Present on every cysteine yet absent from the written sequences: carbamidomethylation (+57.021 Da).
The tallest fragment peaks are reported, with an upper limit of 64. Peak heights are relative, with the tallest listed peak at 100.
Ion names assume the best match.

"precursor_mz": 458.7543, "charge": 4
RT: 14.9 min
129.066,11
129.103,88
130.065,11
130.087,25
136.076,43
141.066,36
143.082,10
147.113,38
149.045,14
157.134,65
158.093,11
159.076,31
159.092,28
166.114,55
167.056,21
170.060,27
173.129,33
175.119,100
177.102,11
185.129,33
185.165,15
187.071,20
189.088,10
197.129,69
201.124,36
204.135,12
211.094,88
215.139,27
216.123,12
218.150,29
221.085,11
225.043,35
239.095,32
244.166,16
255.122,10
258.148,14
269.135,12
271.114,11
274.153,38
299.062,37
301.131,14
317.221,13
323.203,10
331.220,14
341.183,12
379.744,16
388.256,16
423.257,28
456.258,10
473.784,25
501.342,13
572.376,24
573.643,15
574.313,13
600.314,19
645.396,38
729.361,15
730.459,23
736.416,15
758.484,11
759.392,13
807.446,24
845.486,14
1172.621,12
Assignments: 175.119 (y1), 331.220 (y2), 166.114 (y2++), 274.153 (y4++), 573.643 (y14+++), 185.129 (b2), 158.093 (y1-NH3), 759.392 (y12-NH3++), 157.134 (a2)
Sequence: IALSLREHHLDTDRR
Estimated probability: 0.90
Other contenders: none in contention
Chemical formula: C77H130N28O24; Monoisotopic mass: 1830.9813 Da; Mass error: +3.7 ppm; Share of listed intensity explained: 21%; Bonds covered: 5 of 14; From protein: Small ribosomal subunit protein bS1 (rpsA, A0A0K2G782); Position in protein: 524-538; Species: Nitrospira moscoviensis; Observed mass: 1830.988 Da; Residues the ladder does not order: L3-D11, T12-D13

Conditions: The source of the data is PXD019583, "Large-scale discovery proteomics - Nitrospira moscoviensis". organism=Nitrospira moscoviensis. Deep discovery proteomics of the nitrite-oxidizing bacterium Nitrospira moscoviensis grown on nitrite in a membrane bioreactor, to confirm expression of a genome-scale metabolic model. A soluble/whole-cell protein digest was split into 8 high pH reversed-phase fractions, and a membrane protein fraction was digested with five protease schemes; each was injected in duplicate. The sample: strain: M-1; genome: NZ_CP011801.1; material: cells; medium: NOB mineral salts medium with nitrite; setting: membrane bioreactor, steady state; extract: membrane protein fraction (DDM solubilised). Cleavage enzyme: trypsin. Instrument of acquisition: Q Exactive.